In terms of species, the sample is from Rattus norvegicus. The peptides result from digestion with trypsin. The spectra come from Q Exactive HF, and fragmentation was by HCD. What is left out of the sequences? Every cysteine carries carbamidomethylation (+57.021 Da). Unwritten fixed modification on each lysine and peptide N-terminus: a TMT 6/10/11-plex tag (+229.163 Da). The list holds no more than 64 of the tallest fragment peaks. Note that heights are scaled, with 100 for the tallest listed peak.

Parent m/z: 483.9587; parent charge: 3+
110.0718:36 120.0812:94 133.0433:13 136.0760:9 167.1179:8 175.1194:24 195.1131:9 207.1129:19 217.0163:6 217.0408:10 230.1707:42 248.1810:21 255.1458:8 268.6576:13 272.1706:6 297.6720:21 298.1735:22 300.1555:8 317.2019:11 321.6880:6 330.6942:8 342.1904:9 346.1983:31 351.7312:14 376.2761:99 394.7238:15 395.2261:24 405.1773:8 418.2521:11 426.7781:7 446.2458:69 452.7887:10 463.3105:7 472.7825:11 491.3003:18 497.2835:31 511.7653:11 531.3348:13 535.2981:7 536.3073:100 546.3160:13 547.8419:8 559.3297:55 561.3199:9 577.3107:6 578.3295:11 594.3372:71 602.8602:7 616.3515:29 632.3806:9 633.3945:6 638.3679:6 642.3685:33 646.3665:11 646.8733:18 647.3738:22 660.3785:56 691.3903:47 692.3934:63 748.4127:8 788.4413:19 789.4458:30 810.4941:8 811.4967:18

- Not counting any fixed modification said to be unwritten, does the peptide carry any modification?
  No, there is none to report.

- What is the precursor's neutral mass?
  1448.854 Da, i.e. (m/z − 1.00728) × 3.

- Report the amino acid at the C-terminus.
  Residue: arginine (R).

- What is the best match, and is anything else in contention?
  KDNQFLAR
How sure: 0.98

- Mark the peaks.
  175.1194: y1 | 748.4127: y6 | 351.7312: b2 2+ | 472.7825: b4 2+ | 546.3160: b5 2+ | 602.8602: b6 2+ | 120.0812: imm(F) | 230.1707: tag ion
Probable second peptide in the scan: SEITPPPPQPR (3+), giving 272.1706: y2 | 446.2458: b2 | 497.2835: y4 | 559.3297: b3 | 594.3372: y5 | 660.3785: b4 | 691.3903: y6 | 788.4413: y7